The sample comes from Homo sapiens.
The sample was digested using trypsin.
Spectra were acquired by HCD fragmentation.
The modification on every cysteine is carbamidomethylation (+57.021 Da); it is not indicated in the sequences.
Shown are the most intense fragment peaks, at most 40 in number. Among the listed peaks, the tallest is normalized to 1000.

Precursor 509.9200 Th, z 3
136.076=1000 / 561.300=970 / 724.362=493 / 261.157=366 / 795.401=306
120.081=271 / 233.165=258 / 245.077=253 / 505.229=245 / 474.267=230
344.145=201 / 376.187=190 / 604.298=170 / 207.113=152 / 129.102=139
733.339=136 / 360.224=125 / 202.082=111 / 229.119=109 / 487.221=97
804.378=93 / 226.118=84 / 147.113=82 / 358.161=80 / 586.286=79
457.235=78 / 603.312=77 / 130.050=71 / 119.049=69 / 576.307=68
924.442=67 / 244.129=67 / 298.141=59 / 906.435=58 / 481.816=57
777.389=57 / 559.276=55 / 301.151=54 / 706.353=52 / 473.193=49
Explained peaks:
147.113  y1 +K
360.224  y3 +VN
474.267  y4 +N
561.300  y5 +S
724.362  y6 +Y
795.401  y7 +A
924.442  y8 +Q(deam)
261.157  b2 +FL
376.187  b3 +D
505.229  b4 +E
604.298  b5 +V
733.339  b6 +Q(deam)
804.378  b7 +A
129.102  y1-H2O
244.129  y2-NH3
706.353  y6-H2O
777.389  y7-H2O
906.435  y8-H2O
487.221  b4-H2O
586.286  b5-H2O
233.165  a2
576.307  a5
202.082  int(SN)
229.119  int(LD)
245.077  int(DE)
301.151  int(SNV)
344.145  int(DEV)
358.161  int(LDE)
120.081  F immonium
136.076  Y immonium
Proposed sequence: FLDEVQ(deam)AYSNVNK (60%) or FLDEVQAYSNVNK with an M+1 precursor (25%)
The 1 Da shift has two readings: isotope or deamidation.
Source protein: Rho GTPase-activating protein 22 (ARHGAP22, Q7Z5H3) | Protein positions: 290-302 | Protein's organism: Homo sapiens | Precursor neutral mass: 1526.738 Da